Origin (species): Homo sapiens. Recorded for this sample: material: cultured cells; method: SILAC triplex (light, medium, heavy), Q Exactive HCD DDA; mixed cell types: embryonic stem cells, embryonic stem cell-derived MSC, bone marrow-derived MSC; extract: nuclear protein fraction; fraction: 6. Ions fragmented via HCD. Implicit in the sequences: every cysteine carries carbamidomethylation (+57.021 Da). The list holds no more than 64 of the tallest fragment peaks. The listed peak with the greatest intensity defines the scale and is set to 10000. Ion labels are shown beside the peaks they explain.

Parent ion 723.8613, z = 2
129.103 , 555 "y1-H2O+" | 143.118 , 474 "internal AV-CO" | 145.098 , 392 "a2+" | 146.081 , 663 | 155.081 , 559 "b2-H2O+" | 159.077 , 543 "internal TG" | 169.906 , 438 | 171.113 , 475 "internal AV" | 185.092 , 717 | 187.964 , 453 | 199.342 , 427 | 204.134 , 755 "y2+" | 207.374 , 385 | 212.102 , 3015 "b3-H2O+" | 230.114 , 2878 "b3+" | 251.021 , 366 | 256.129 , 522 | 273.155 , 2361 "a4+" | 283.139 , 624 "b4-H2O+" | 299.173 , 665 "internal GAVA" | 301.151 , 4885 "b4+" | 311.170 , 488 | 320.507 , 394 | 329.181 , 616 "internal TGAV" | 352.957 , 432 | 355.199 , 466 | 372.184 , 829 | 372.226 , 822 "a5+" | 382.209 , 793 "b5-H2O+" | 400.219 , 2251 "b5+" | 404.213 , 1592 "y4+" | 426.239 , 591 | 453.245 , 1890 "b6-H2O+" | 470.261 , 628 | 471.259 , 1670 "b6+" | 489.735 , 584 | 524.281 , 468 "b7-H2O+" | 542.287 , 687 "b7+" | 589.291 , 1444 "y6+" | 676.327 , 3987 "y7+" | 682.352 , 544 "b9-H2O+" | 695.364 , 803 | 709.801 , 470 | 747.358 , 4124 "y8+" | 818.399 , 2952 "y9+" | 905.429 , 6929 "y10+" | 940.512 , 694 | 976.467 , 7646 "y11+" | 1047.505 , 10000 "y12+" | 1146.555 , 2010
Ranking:
1) ATGAVAASAASGQAEGK (secure, 99%)
Elemental formula: C58H99N19O24 | Calculated mass: 1445.7110 Da | Error: -2.1 ppm | Neutral mass: 1445.708 Da